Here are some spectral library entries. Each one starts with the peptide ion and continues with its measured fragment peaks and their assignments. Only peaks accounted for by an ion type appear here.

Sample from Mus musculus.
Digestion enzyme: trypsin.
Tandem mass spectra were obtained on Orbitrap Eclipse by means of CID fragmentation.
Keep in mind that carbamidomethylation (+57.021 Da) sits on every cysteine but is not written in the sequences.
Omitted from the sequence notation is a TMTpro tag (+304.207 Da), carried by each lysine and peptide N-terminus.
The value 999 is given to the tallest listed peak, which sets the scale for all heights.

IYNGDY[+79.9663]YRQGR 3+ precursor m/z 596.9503
232.140,40 y2
258.654,50 y4(2+)
340.185,99 y5(2+)
360.199,101 y3
390.303,54 a1
418.298,271 b1
453.188,36 y6-17(2+)
461.700,999 y6(2+)
499.273,66 y4-17
519.213,37 y7(2+)
547.724,117 y8(2+)
581.362,150 b2
590.947,152 parent-18(3+)
591.276,250 parent-17(3+)
662.336,75 y5-17
686.277,171 y10(2+)
695.404,133 b3
715.327,96 b8(2+)
752.426,62 b4
779.354,125 b9(2+)
799.351,41 b10-17(2+)
807.860,158 b10(2+)
850.426,113 b5-17
867.452,539 b5
922.393,99 y6
1094.442,50 y8
1110.484,64 b6
1273.553,41 b7
Assignment confidence: 0.98